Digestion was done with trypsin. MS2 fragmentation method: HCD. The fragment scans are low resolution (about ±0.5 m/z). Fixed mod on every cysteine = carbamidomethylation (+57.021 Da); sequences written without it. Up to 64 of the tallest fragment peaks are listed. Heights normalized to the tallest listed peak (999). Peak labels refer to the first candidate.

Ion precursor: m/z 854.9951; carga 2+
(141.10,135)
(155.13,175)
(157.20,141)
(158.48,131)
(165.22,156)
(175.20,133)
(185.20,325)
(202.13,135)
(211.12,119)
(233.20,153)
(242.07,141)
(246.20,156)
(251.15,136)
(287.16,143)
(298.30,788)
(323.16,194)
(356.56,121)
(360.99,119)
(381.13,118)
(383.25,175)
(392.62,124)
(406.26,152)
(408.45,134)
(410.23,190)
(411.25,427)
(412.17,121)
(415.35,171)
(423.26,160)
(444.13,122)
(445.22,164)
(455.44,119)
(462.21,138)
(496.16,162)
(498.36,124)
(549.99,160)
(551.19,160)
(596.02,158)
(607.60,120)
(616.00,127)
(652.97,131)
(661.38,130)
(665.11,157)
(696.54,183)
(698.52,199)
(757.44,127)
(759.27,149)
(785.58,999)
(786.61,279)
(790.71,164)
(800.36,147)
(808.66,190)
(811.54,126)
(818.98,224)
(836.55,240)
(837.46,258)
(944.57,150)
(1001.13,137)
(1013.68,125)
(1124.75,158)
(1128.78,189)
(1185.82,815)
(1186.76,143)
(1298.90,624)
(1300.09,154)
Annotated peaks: 157.20 [a2 or y1-H2O] | 175.20 [y1] | 185.20 [b2] | 298.30 [b3] | 411.25 [b4] | 412.17 [b4 isotope] | 696.54 [b7] | 785.58 [y7] | 786.61 [y7 isotope] | 1013.68 [y9] | 1128.78 [y10] | 1185.82 [y11] | 1186.76 [y11 isotope] | 1298.90 [y12] | 1300.09 [y12 isotope]
Possible sequences:
- IALLLGDLDPALELSR: 0.99
Modifications: none
Theoretical neutral mass: 1707.9771 Da
Mass error: -0.8 ppm
Order taken from the database: I1-A2, L8-D9, P10-S15